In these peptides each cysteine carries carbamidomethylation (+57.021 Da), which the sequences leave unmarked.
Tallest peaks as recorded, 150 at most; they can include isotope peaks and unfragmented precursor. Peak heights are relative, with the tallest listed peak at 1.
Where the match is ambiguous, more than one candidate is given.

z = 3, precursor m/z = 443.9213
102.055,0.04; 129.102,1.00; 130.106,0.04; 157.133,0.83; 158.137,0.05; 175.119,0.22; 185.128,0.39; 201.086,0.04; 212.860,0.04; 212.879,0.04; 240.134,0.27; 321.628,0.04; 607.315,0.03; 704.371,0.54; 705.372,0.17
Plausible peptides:
#1 ALLAEKPFGIDR (very likely, 90%)
Modifications: none | Elemental formula: C61H100N16O17 | Calculated mass: 1328.7452 Da | Intensity explained: 62% | Neutral mass: 1328.742 Da | Stretches of unproven order: A1-L2, L3-K6, F8-D11
Labelled peaks:
102.055,imm E
157.133,a2
158.137,a2 M+1
175.119,y1
185.128,b2
201.086,internal-AE
607.315,y5
704.371,y6
705.372,y6 M+1

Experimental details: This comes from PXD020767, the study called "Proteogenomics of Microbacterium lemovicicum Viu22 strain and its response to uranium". Sample origin: Microbacterium sp. LEw-1055. Experimental condition: strain: Viu22. The digestion used trypsin. MS instrument: Q Exactive HF.